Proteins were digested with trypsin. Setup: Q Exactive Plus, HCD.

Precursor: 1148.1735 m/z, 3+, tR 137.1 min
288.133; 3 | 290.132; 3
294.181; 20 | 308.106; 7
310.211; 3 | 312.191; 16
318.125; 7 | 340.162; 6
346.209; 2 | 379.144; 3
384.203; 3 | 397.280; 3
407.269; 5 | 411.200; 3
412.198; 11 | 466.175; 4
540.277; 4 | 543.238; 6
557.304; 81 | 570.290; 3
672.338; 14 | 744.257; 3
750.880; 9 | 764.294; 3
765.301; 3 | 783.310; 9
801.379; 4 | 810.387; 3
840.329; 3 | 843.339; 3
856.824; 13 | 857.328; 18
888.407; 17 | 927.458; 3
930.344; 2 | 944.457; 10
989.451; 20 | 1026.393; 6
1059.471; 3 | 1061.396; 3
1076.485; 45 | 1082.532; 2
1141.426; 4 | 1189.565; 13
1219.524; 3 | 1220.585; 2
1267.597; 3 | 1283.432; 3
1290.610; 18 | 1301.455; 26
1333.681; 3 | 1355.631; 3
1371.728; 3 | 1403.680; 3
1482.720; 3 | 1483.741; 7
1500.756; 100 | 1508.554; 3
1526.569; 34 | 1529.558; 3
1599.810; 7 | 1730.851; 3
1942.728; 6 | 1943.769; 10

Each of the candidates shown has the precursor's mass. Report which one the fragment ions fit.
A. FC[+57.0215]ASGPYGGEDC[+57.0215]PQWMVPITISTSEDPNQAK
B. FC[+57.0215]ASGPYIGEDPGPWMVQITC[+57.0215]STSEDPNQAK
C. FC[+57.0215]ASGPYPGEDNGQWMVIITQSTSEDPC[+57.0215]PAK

A.

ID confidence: confident, 99%
What each peak is:
290.132 int WM-CO
294.181 int PIT-H2O
308.106 b2
310.211 int VPI
312.191 int PIT
318.125 int WM
340.162 int PNQ
346.209 y3
379.144 b3
411.200 int PNQA
412.198 int PQW
466.175 b4
540.277 y5-NH3
543.238 int PQWM
557.304 y5
672.338 y6
750.880 y14++
765.301 b7-H2O
783.310 b7
801.379 y7
840.329 b8
888.407 y8
989.451 y9
1026.393 b10
1059.471 y10-NH3
1076.485 y10
1141.426 b11
1189.565 y11
1283.432 b12-H2O
1290.610 y12
1301.455 b12
1483.741 y14-NH3
1500.756 y14
1508.554 b14-H2O
1526.569 b14
1599.810 y15
1730.851 y16